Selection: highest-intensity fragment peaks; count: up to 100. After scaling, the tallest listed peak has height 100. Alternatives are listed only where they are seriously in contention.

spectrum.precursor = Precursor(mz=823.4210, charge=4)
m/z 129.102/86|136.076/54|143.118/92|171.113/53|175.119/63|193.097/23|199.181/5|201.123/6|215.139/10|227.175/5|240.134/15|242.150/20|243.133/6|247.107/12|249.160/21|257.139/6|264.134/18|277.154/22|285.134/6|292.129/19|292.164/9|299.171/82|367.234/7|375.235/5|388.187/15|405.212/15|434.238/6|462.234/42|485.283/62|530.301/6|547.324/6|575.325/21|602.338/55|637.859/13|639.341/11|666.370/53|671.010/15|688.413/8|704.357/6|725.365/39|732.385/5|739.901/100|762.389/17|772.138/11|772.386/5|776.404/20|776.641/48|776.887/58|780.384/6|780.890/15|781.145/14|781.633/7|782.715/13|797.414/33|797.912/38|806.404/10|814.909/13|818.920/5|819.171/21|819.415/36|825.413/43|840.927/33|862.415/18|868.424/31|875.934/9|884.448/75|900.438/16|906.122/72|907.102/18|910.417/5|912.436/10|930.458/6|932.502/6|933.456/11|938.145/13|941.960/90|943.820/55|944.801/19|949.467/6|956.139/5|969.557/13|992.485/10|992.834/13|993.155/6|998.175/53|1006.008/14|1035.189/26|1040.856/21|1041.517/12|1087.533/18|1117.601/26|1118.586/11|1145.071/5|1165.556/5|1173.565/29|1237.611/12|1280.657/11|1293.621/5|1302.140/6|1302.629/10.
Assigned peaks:
136.076 → Imm-Y
143.118 → a2
171.113 → b2
175.119 → y1
199.181 → internal LL-CO
215.139 → internal LE-CO
227.175 → internal LL
242.150 → internal LQ
243.133 → internal LE
249.160 → internal YL-CO
264.134 → internal QY-CO
277.154 → internal YL
292.129 → internal QY
292.164 → internal YK
299.171 → b3
405.212 → internal LQY
434.238 → a4
462.234 → b4
485.283 → y8++
547.324 → a5
575.325 → b5
602.338 → y10++
637.859 → y11++
666.370 → y12++
671.010 → y18+++
688.413 → b6
725.365 → y19+++
739.901 → y13++
762.389 → b13++
780.890 → y27++++
781.145 → y27++++ isotope
782.715 → y21+++
797.414 → y14++
797.912 → y14++ isotope
818.920 → precursor-H2O++++
819.171 → precursor-NH3++++
819.415 → precursor-NH3++++ isotope
825.413 → y22+++
840.927 → y15++
868.424 → y23+++
875.934 → y16-NH3++
884.448 → y16++
906.122 → y24+++
933.456 → y17-NH3++
941.960 → y17++
943.820 → y25+++
969.557 → y8
998.175 → y26+++
1006.008 → y18++
1040.856 → y27+++
1087.533 → y19++
1117.601 → b10
1173.565 → y21++
1237.611 → y22++
1280.657 → b11
1293.621 → y23-NH3++
1302.140 → y23++
Candidate sequences:
1) GLQYLLEKGDYKDSSDFGAPHPQVQSVRR | 99%
Modifications: none | Molecular formula: C145H224N42O46 | Calculated mass: 3289.6480 Da | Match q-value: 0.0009 | Species: Homo sapiens

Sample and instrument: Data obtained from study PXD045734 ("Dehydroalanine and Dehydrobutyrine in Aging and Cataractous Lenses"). The sample is from Homo sapiens. Enzyme: trypsin. Instrument and fragmentation method: Q Exactive, HCD.